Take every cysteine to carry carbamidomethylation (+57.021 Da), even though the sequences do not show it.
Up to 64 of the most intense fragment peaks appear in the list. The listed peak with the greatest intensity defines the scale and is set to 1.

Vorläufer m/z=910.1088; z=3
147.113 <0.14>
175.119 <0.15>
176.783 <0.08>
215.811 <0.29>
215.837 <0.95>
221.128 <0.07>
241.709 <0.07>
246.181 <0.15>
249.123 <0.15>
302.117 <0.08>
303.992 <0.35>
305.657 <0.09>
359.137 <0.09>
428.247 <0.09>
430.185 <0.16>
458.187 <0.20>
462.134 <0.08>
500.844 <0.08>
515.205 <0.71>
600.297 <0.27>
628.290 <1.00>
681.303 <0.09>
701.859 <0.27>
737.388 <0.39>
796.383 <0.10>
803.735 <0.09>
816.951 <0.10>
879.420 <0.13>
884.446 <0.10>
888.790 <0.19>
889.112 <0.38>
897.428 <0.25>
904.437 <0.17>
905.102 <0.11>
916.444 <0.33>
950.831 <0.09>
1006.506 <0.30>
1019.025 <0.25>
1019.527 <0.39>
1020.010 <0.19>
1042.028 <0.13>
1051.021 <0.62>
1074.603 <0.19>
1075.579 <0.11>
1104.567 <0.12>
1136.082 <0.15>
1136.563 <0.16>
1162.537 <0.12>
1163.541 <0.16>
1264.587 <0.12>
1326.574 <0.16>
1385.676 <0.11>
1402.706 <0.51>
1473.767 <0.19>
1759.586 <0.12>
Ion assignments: 147.113 y1, 246.181 y2, 1006.506 y8, 1402.706 y12, 701.859 y12(2+), 1473.767 y13, 737.388 y13(2+), 916.444 y17(2+), 1051.021 y20(2+), 1136.082 y22(2+), 458.187 b3, 515.205 b4, 628.290 b5, 796.383 b7, 897.428 b8, 1326.574 b13, 1385.676 y12-17, 884.446 y17-64(2+), 1042.028 y20-18(2+), 879.420 b8-18, 430.185 a3, 600.297 a5, 904.437 prec-17(3+), 302.117 int. PGM(ox), 359.137 int. PGM(ox)G
Sequence: (ac)-MFHGIPATPGM(ox)GAPGNKPELYEEVK (confidence 0.90)
Calculated mass: 2727.3037 Da; Intensity explained: 55%; Cleavages seen: 10 of 24; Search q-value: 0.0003; Source protein: Vacuolar protein sorting-associated protein 28 homolog (VPS28, Q3T178); Location: 1-25; Taxon: Bos taurus; Measured neutral mass: 2727.305 Da

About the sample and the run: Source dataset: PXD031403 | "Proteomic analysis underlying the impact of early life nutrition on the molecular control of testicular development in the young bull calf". The sample was obtained from Bos taurus. For digestion, trypsin was used. Spectra were recorded on Q Exactive using HCD fragmentation.